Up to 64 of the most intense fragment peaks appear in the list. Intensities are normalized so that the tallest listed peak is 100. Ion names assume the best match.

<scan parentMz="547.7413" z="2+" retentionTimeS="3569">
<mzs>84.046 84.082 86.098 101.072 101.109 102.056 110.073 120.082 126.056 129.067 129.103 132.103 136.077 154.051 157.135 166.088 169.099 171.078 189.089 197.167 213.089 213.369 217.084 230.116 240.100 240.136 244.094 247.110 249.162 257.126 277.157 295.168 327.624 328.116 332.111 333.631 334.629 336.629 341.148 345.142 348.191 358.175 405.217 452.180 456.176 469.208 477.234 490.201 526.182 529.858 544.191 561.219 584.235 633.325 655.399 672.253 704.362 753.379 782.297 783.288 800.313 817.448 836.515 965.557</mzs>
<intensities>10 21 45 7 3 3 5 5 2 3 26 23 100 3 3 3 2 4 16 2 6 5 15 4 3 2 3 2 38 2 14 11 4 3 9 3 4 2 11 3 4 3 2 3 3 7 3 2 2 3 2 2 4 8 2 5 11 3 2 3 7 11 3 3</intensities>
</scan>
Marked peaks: 132.103 y1, 295.168 y2, 217.084 b2, 332.111 b3, 544.191 b5, 672.253 b6, 800.313 b7, 277.157 y2-18, 405.217 y3-18, 526.182 b5-18, 782.297 b7-18, 783.288 b7-17, 189.089 a2, 213.089 int DP, 244.094 int DQ, 257.126 int QQ, 328.116 int DPD, 341.148 int PDQ, 456.176 int DPDQ, 469.208 int PDQQ, 84.046 immonium E-18, 86.098 immonium L/I, 101.072 immonium Q, 102.056 immonium E, 136.077 immonium Y
Peptide: SEDPDQQYL
Match probability: 99%
Modified residues: none | Explained intensity: 59% | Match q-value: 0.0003 | Protein match: Vacuolar protein sorting-associated protein 35 (VPS35, Q96QK1) | Location: 500-508 | Taxon: Homo sapiens | Precursor neutral mass: 1093.468 Da | Residues the ladder does not order: S1-E2, P4-D5

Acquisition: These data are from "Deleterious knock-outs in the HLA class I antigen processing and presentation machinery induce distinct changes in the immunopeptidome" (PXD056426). Sampled organism(s): Homo sapiens. Sample conditions: strain: HAP1; material: cultured cells; extract: HLA class I immunopeptides (W6/32 immunoprecipitation). These are peptides measured without any protease digest. Tandem mass spectra were obtained on Q Exactive HF by means of HCD fragmentation.